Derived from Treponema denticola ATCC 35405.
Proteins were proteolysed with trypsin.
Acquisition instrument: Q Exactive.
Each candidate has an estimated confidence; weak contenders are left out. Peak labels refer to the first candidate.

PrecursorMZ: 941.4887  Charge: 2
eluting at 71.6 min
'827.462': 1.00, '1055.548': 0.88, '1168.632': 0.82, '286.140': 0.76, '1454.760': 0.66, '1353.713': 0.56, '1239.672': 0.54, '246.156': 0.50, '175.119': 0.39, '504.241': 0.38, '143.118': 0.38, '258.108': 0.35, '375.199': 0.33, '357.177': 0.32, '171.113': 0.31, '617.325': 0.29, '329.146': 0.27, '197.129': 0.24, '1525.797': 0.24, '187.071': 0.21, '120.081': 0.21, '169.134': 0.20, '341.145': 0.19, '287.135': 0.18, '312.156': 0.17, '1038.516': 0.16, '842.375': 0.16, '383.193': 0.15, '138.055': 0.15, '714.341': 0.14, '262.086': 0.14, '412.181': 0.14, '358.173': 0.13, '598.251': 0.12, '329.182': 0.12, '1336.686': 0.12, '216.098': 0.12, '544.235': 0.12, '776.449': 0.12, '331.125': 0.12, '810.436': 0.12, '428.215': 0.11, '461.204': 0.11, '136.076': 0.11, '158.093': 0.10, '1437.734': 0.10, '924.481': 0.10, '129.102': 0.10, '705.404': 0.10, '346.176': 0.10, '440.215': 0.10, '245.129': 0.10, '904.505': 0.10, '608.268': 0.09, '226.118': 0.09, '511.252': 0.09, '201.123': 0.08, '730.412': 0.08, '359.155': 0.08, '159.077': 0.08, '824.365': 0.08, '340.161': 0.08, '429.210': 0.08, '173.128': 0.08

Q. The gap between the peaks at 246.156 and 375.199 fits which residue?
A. The spacing of 129.043 matches glutamate (E), whose residue mass is 129.043.

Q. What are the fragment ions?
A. 175.119 -> y1; 246.156 -> y2; 375.199 -> y3; 504.241 -> y4; 617.325 -> y5; 730.412 -> y6; 827.462 -> y7; 1055.548 -> y9; 1168.632 -> y10; 1239.672 -> y11; 1353.713 -> y12; 1454.760 -> y13; 1525.797 -> y14; 171.113 -> b2; 286.140 -> b3; 357.177 -> b4; 428.215 -> b5; 714.341 -> b8; 158.093 -> y1-17; 358.173 -> y3-17; 810.436 -> y7-17; 924.481 -> y8-17; 1038.516 -> y9-17; 1336.686 -> y12-17; 1437.734 -> y13-17; 511.252 -> b6-18; 143.118 -> a2; 329.182 -> a4; 159.077 -> int. DA-28; 187.071 -> int. DA; 216.098 -> int. TN; 258.108 -> int. DAA; 287.135 -> int. ATN; 359.155 -> int. DAAT

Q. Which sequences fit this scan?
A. {"AVDAATNALNNPLLEEAR": 0.99}

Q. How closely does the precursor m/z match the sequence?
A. Taking 941.4869 as the calculated m/z, the error equals +1.9 ppm.

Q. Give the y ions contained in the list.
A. y1, y2, y3, y4, y5, y6, y7, y9, y10, y11, y12, y13 and y14.

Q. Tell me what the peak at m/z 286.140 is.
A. The peak at m/z 286.140 is b3: the first 3 residues (AVD), charge 1+.